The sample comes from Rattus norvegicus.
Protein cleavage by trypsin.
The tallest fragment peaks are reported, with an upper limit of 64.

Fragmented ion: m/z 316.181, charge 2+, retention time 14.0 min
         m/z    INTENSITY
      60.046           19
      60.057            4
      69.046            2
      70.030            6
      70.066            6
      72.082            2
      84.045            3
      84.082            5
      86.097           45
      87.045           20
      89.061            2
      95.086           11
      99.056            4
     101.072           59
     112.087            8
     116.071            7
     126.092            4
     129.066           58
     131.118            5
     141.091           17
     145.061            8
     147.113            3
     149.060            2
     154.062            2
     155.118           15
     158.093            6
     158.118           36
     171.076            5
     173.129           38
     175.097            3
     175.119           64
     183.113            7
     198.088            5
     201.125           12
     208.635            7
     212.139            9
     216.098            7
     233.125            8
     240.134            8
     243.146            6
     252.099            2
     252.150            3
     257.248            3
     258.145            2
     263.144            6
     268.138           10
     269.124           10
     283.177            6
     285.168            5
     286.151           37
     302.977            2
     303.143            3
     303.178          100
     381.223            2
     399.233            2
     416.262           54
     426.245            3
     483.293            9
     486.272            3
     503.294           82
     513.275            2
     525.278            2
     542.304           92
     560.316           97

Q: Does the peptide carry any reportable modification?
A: The answer is no.

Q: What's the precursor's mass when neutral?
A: Multiplying (m/z − 1.00728) by 2 gives a neutral mass of 630.347 Da.

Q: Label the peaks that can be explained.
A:
* 175.119 = y1
* 303.178 = y3
* 416.262 = y4
* 208.635 = y4++
* 503.294 = y5
* 252.150 = y5++
* 560.316 = y6
* 129.066 = b2
* 216.098 = b3
* 158.093 = y1-NH3
* 285.168 = y3-H2O
* 286.151 = y3-NH3
* 399.233 = y4-NH3
* 486.272 = y5-NH3
* 243.146 = y5-H2O++
* 542.304 = y6-H2O
* 198.088 = b3-H2O
* 101.072 = a2
* 145.061 = int GS
* 173.129 = int SL-CO
* 183.113 = int SL-H2O
* 201.125 = int SL
* 240.134 = int GSL-H2O
* 258.145 = int GSL
* 60.046 = S immonium
* 86.097 = L/I immonium
* 112.087 = R-NH3 immonium

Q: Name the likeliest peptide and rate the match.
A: AGSLAGR
Match probability: 90%

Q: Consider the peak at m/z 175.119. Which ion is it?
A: m/z 175.119 = y1; the last residue (R), charge 1+.

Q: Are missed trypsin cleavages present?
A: Zero.

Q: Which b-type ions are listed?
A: b2 and b3.

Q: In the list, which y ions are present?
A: y1, y3, y4, y5 and y6.